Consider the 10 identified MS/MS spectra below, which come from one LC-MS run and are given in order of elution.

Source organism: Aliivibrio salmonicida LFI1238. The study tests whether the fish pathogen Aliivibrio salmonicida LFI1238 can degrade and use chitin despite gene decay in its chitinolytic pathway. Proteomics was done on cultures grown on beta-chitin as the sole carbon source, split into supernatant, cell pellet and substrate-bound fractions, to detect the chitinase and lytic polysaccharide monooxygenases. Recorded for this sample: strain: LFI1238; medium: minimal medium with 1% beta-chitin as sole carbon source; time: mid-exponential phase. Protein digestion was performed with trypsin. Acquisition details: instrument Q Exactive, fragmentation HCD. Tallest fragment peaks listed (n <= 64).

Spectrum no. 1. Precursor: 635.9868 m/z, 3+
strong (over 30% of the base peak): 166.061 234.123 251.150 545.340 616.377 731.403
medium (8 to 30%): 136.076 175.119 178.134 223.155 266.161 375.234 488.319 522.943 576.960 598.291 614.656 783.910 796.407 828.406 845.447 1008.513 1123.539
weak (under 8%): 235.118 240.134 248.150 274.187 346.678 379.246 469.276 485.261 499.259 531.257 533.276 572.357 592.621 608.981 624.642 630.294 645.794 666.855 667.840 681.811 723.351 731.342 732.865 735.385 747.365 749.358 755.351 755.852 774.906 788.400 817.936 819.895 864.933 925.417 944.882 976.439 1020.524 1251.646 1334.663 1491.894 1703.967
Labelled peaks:
| m/z | ion |
|---|---|
| 175.12 | y1 |
| 274.19 | y2 |
| 375.23 | y3 |
| 488.32 | y4 |
| 545.34 | y5 |
| 616.38 | y6 |
| 731.40 | y7 |
| 845.45 | y8 |
| 1008.51 | y9 |
| 1123.54 | y10 |
| 828.41 | y14^2+ |
| 598.29 | y15^3+ |
| 251.15 | b2 |
| 379.25 | b3 |
| 531.26 | b8^2+ |
| 645.79 | b10^2+ |
| 1334.66 | y12-CH4SO |
| 755.35 | y13-H2O^2+ |
| 755.85 | y13-NH3^2+ |
| 796.41 | y14-CH4SO^2+ |
| 819.90 | y14-NH3^2+ |
| 223.16 | a2 |
| 614.66 | precursor-CH4SO^3+ |
| 266.16 | internal HK |
| 533.28 | internal KEM[Oxidation]K |
| 136.08 | Imm-Y |
Plausible peptides:
1) LHKEM[Oxidation]KDYNDAGITVR 99%
Mods: oxidation on M5
Species: Aliivibrio salmonicida
Precursor neutral mass: 1904.939 Da

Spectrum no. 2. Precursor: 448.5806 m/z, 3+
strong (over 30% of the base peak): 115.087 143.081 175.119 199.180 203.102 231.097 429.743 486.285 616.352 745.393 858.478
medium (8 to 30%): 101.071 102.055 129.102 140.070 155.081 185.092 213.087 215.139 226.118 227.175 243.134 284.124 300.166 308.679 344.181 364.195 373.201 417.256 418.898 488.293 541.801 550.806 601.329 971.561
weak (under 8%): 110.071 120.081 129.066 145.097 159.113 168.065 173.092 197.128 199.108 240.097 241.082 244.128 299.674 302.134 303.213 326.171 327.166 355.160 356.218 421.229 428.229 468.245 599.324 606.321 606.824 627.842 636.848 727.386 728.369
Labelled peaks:
| m/z | ion |
|---|---|
| 175.12 | y1 |
| 303.21 | y2 |
| 417.26 | y3 |
| 488.29 | y4 |
| 616.35 | y5 |
| 308.68 | y5^2+ |
| 745.39 | y6 |
| 373.20 | y6^2+ |
| 858.48 | y7 |
| 429.74 | y7^2+ |
| 971.56 | y8 |
| 486.29 | y8^2+ |
| 550.81 | y9^2+ |
| 601.33 | y10^2+ |
| 636.85 | y11^2+ |
| 143.08 | b2 |
| 244.13 | b3 |
| 599.32 | y5-NH3 |
| 300.17 | y5-NH3^2+ |
| 727.39 | y6-H2O |
| 364.20 | y6-H2O^2+ |
| 421.23 | y7-NH3^2+ |
| 541.80 | y9-H2O^2+ |
| 627.84 | y11-H2O^2+ |
| 226.12 | b3-H2O |
| 355.16 | b4-H2O |
| 468.25 | b5-H2O |
| 115.09 | a2 |
| 145.10 | internal AT-CO |
| 155.08 | internal AT-H2O |
| 173.09 | internal AT |
| 199.18 | internal II-CO |
| 203.10 | internal TE-CO |
| 213.09 | internal TE-H2O |
| 215.14 | internal EI-CO |
| 227.18 | internal II |
| 231.10 | internal TE |
| 243.13 | internal EI |
| 284.12 | internal ATE-H2O |
| 302.13 | internal ATE |
| 326.17 | internal TEI-H2O |
| 344.18 | internal TEI |
| 356.22 | internal EII |
| 101.07 | Imm-Q |
| 102.06 | Imm-E |
Plausible peptides:
1) AATEIIEQANKR 99%
Mods: none
Species: Aliivibrio salmonicida
Precursor neutral mass: 1342.720 Da

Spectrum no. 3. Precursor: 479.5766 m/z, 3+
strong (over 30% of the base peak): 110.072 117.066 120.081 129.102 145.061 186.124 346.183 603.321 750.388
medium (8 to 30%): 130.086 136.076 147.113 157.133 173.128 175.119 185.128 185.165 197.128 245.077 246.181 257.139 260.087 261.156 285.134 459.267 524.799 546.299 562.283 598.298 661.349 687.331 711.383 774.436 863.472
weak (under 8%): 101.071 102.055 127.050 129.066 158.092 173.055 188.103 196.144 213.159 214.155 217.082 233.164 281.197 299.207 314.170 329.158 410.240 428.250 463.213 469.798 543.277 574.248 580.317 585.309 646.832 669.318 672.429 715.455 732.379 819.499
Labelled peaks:
| m/z | ion |
|---|---|
| 175.12 | y1 |
| 346.18 | y3 |
| 459.27 | y4 |
| 546.30 | y5 |
| 603.32 | y6 |
| 750.39 | y7 |
| 863.47 | y8 |
| 524.80 | y10^2+ |
| 646.83 | y12^2+ |
| 145.06 | b2 |
| 260.09 | b3 |
| 574.25 | b6 |
| 687.33 | b7 |
| 158.09 | y1-NH3 |
| 329.16 | y3-NH3 |
| 585.31 | y6-H2O |
| 732.38 | y7-H2O |
| 580.32 | y11-H2O^2+ |
| 127.05 | b2-H2O |
| 669.32 | b7-H2O |
| 117.07 | a2 |
| 173.06 | internal GD |
| 186.12 | internal GK |
| 217.08 | internal DE-CO |
| 245.08 | internal DE |
| 299.21 | internal GKL |
| 428.25 | internal EGKL |
| 102.06 | Imm-E |
| 120.08 | Imm-F |
Plausible peptides:
1) SGDEGKLFGSIGNR 99%
Mods: none
Species: Aliivibrio salmonicida
Precursor neutral mass: 1435.708 Da
Likely also present: HFIEAIVK (2+, m/z 478.78): y1 147.11, y2 246.18, b2 285.13, b5 598.30, y6 672.43, b6 711.38, y7 819.50

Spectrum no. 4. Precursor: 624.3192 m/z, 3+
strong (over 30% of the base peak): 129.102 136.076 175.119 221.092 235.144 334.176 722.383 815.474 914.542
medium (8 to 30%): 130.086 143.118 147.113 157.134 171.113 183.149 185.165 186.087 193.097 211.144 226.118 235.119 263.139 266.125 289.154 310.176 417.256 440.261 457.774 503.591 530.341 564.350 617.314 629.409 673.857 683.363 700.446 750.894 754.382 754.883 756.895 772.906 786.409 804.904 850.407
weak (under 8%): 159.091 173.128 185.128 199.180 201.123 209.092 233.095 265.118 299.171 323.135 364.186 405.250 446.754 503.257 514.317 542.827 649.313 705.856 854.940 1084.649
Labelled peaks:
| m/z | ion |
|---|---|
| 175.12 | y1 |
| 564.35 | y4 |
| 446.75 | y7^2+ |
| 649.31 | y10^2+ |
| 705.86 | y11^2+ |
| 754.38 | y12^2+ |
| 503.26 | y12^3+ |
| 804.90 | y13^2+ |
| 263.14 | b2 |
| 364.19 | b3 |
| 850.41 | b7 |
| 617.31 | y10-CH4SO^2+ |
| 673.86 | y11-CH4SO^2+ |
| 722.38 | y12-CH4SO^2+ |
| 772.91 | y13-CH4SO^2+ |
| 235.14 | a2 |
| 136.08 | Imm-Y |
| 503.59 | y12^3+ iso1 |
| 754.88 | y12^2+ iso1 |
Plausible peptides:
1) VYTPLEM[Oxidation]EGRDIYIR 99%
Mods: oxidation on M7
Species: Aliivibrio salmonicida
Precursor neutral mass: 1869.936 Da

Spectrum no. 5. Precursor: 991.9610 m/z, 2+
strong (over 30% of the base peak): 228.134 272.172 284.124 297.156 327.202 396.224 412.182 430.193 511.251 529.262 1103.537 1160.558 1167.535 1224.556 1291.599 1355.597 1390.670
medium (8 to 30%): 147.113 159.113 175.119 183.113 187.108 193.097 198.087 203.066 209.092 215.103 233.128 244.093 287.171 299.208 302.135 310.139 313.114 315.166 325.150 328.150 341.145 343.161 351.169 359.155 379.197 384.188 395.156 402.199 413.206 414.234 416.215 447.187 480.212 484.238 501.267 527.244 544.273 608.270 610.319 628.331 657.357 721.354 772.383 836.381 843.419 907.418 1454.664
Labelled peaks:
| m/z | ion |
|---|---|
| 147.11 | y1 |
| 351.17 | y3 |
| 480.21 | y4 |
| 608.27 | y5 |
| 721.35 | y6 |
| 836.38 | y7 |
| 907.42 | y8 |
| 1167.54 | y10 |
| 1224.56 | y11 |
| 1355.60 | y12 |
| 1454.66 | y13 |
| 203.07 | b2 |
| 302.14 | b3 |
| 359.16 | b4 |
| 430.19 | b5 |
| 529.26 | b6 |
| 628.33 | b7 |
| 287.17 | y3-CH4SO |
| 416.22 | y4-CH4SO |
| 544.27 | y5-CH4SO |
| 657.36 | y6-CH4SO |
| 772.38 | y7-CH4SO |
| 843.42 | y8-CH4SO |
| 1103.54 | y10-CH4SO |
| 1160.56 | y11-CH4SO |
| 1291.60 | y12-CH4SO |
| 1390.67 | y13-CH4SO |
| 284.12 | b3-H2O |
| 341.15 | b4-H2O |
| 412.18 | b5-H2O |
| 511.25 | b6-H2O |
| 610.32 | b7-H2O |
| 402.20 | a5 |
| 501.27 | a6 |
| 228.13 | internal VGA |
| 315.17 | internal SVGA |
| 327.20 | internal VGAV |
| 447.19 | internal PYAD |
Plausible peptides:
1) DSVGAVVMGPYADLQEGM[Oxidation]K 99%
Mods: oxidation on M18
Species: Aliivibrio salmonicida
Precursor neutral mass: 1981.907 Da

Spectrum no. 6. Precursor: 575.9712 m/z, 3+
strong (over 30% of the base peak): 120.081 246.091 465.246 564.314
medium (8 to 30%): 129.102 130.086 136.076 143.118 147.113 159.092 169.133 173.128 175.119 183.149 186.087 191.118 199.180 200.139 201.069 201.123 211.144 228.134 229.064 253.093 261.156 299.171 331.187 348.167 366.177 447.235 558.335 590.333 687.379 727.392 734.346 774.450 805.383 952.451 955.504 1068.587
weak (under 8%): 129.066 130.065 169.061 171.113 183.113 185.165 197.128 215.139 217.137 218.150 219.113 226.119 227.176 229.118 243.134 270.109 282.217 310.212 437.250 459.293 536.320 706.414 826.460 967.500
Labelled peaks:
| m/z | ion |
|---|---|
| 147.11 | y1 |
| 261.16 | y2 |
| 447.24 | y3 |
| 734.35 | y6 |
| 805.38 | y7 |
| 952.45 | y8 |
| 253.09 | b2 |
| 366.18 | b3 |
| 465.25 | b4 |
| 564.31 | b5 |
| 331.19 | b6^2+ |
| 774.45 | b7 |
| 129.10 | y1-H2O |
| 130.09 | y1-NH3 |
| 348.17 | b3-H2O |
| 437.25 | a4 |
| 536.32 | a5 |
| 129.07 | internal AG |
| 169.13 | internal VP-CO |
| 183.15 | internal PL-CO |
| 191.12 | internal FA-CO |
| 197.13 | internal VP |
| 201.12 | internal DL-CO |
| 211.14 | internal PL |
| 219.11 | internal FA |
| 229.12 | internal DL |
| 310.21 | internal VPL |
| 120.08 | Imm-F |
| 159.09 | Imm-W |
Plausible peptides:
1) HDLVVPLFAGTEWNK 99%
Mods: none
Species: Aliivibrio salmonicida
Precursor neutral mass: 1724.892 Da
Likely also present: MNIGQILEVHMGLAAK (3+, m/z 575.65): y2 218.15, b2 246.09, y5 459.29, y6 590.33, y7 727.39, y8 826.46, y9 955.50, y10 1068.59

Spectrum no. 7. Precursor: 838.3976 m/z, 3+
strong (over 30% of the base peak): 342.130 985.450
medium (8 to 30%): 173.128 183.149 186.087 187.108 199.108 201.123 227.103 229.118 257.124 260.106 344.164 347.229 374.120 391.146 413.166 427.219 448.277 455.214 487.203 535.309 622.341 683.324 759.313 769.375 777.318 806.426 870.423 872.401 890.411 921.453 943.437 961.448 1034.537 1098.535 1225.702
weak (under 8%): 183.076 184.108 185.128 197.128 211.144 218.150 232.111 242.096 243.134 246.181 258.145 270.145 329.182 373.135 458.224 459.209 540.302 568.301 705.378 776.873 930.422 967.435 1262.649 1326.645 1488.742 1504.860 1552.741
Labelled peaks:
| m/z | ion |
|---|---|
| 246.18 | y2 |
| 347.23 | y3 |
| 448.28 | y4 |
| 535.31 | y5 |
| 622.34 | y6 |
| 769.38 | y7 |
| 870.42 | y8 |
| 985.45 | y9 |
| 1098.54 | y10 |
| 1326.65 | y12 |
| 1552.74 | y14 |
| 776.87 | y14^2+ |
| 260.11 | b2 |
| 391.15 | b3 |
| 890.41 | b8 |
| 961.45 | b9 |
| 705.38 | y7-CH4SO |
| 806.43 | y8-CH4SO |
| 921.45 | y9-CH4SO |
| 967.44 | y9-H2O |
| 1034.54 | y10-CH4SO |
| 1262.65 | y12-CH4SO |
| 1488.74 | y14-CH4SO |
| 242.10 | b2-H2O |
| 373.14 | b3-H2O |
| 374.12 | b3-NH3 |
| 487.20 | b4-NH3 |
| 759.31 | b7-H2O |
| 872.40 | b8-H2O |
| 943.44 | b9-H2O |
| 232.11 | a2 |
| 258.15 | internal SGI |
| 329.18 | internal SGIA |
| 342.13 | internal PED |
| 413.17 | internal APED |
| 455.21 | internal PEDL |
| 568.30 | internal PEDLL |
| 683.32 | internal PEDLLD |
Plausible peptides:
1) QMMIESGIAPEDLLDTM[Oxidation]SSTTVK 99%
Mods: oxidation on M17
Species: Aliivibrio salmonicida
Precursor neutral mass: 2512.171 Da

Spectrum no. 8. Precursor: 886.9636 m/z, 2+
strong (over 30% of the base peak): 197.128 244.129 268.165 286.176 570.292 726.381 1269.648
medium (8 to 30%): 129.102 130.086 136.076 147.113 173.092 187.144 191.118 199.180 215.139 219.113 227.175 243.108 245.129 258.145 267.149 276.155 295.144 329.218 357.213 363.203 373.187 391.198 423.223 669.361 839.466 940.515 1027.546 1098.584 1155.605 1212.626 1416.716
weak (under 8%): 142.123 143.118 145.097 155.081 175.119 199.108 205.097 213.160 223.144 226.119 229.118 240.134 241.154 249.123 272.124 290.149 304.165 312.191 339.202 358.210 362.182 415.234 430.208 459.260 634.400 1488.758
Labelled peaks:
| m/z | ion |
|---|---|
| 147.11 | y1 |
| 276.16 | y2 |
| 423.22 | y3 |
| 570.29 | y4 |
| 669.36 | y5 |
| 726.38 | y6 |
| 839.47 | y7 |
| 940.52 | y8 |
| 1027.55 | y9 |
| 1098.58 | y10 |
| 1155.61 | y11 |
| 1212.63 | y12 |
| 1269.65 | y13 |
| 1416.72 | y14 |
| 215.14 | b2 |
| 286.18 | b3 |
| 357.21 | b4 |
| 129.10 | y1-H2O |
| 130.09 | y1-NH3 |
| 258.15 | y2-H2O |
| 197.13 | b2-H2O |
| 268.17 | b3-H2O |
| 339.20 | b4-H2O |
| 187.14 | a2 |
| 329.22 | a4 |
| 145.10 | internal TA-CO |
| 155.08 | internal TA-H2O |
| 173.09 | internal TA |
| 191.12 | internal AF-CO |
| 205.10 | internal FG |
| 219.11 | internal AF |
| 226.12 | internal TAA-H2O |
| 243.11 | internal GGGA |
| 244.13 | internal TAA |
| 267.15 | internal FF-CO |
| 290.15 | internal AAF |
| 295.14 | internal FF |
| 304.17 | internal GVF |
| 391.20 | internal TAAF |
Plausible peptides:
1) ITAAFGGGASTIGVFFEK 99%
Mods: none
Species: Aliivibrio salmonicida
Precursor neutral mass: 1771.913 Da

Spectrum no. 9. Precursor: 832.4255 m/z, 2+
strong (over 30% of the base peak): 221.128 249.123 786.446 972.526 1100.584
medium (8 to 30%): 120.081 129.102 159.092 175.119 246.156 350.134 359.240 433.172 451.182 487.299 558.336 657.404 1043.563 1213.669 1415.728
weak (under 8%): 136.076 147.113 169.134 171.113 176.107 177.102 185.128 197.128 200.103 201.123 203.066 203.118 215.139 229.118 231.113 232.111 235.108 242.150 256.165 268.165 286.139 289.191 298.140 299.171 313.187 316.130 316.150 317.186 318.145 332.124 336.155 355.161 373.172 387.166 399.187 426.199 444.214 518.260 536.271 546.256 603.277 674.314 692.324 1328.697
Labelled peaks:
| m/z | ion |
|---|---|
| 175.12 | y1 |
| 246.16 | y2 |
| 359.24 | y3 |
| 487.30 | y4 |
| 558.34 | y5 |
| 657.40 | y6 |
| 786.45 | y7 |
| 972.53 | y8 |
| 1043.56 | y9 |
| 1100.58 | y10 |
| 1213.67 | y11 |
| 1328.70 | y12 |
| 1415.73 | y13 |
| 249.12 | b2 |
| 336.16 | b3 |
| 451.18 | b4 |
| 692.32 | b7 |
| 231.11 | b2-H2O |
| 318.15 | b3-H2O |
| 433.17 | b4-H2O |
| 546.26 | b5-H2O |
| 603.28 | b6-H2O |
| 674.31 | b7-H2O |
| 221.13 | a2 |
| 171.11 | internal LG |
| 185.13 | internal LA |
| 200.10 | internal AQ |
| 201.12 | internal DL-CO |
| 203.07 | internal SD |
| 229.12 | internal DL |
| 235.11 | internal FS |
| 242.15 | internal QL |
| 286.14 | internal DLG |
| 298.14 | internal SDL-H2O |
| 299.17 | internal VAQ |
| 313.19 | internal AQL |
| 316.13 | internal WE |
| 316.15 | internal SDL |
| 332.12 | internal FSD-H2O |
| 350.13 | internal FSD |
| 373.17 | internal SDLG |
| 387.17 | internal AWE |
| 120.08 | Imm-F |
| 159.09 | Imm-W |
Plausible peptides:
1) TFSDLGAWEVAQLAR 99%
Mods: none
Species: Aliivibrio salmonicida
Precursor neutral mass: 1662.836 Da

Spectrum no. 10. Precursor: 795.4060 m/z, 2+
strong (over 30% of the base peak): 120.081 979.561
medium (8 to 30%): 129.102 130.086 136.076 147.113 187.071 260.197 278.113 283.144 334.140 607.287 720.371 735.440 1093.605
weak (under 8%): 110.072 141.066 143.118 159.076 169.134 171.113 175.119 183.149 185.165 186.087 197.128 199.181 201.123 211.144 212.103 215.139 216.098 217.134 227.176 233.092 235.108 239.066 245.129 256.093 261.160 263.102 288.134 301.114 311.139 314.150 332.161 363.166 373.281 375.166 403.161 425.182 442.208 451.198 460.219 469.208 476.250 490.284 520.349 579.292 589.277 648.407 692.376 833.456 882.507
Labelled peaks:
| m/z | ion |
|---|---|
| 147.11 | y1 |
| 260.20 | y2 |
| 373.28 | y3 |
| 520.35 | y4 |
| 648.41 | y5 |
| 735.44 | y6 |
| 882.51 | y7 |
| 979.56 | y8 |
| 490.28 | y8^2+ |
| 1093.61 | y9 |
| 187.07 | b2 |
| 334.14 | b3 |
| 129.10 | y1-H2O |
| 130.09 | y1-NH3 |
| 159.08 | a2 |
| 199.18 | internal II-CO |
| 212.10 | internal NP |
| 216.10 | internal SQ |
| 217.13 | internal PF-CO |
| 227.18 | internal II |
| 235.11 | internal FS |
| 245.13 | internal PF |
| 261.16 | internal FI |
| 263.10 | internal DF |
| 278.11 | internal YN |
| 283.14 | internal FY-CO |
| 311.14 | internal FY |
| 314.15 | internal PFS-H2O |
| 332.16 | internal PFS |
| 363.17 | internal FSQ |
| 375.17 | internal YNP |
| 425.18 | internal FYN |
| 460.22 | internal PFSQ |
| 476.25 | internal SQFI |
| 607.29 | internal PFSQF |
| 720.37 | internal PFSQFI |
| 120.08 | Imm-F |
| 136.08 | Imm-Y |
Plausible peptides:
1) ADFYNPFSQFIIK 99%
Mods: none
Species: Aliivibrio salmonicida
Precursor neutral mass: 1588.797 Da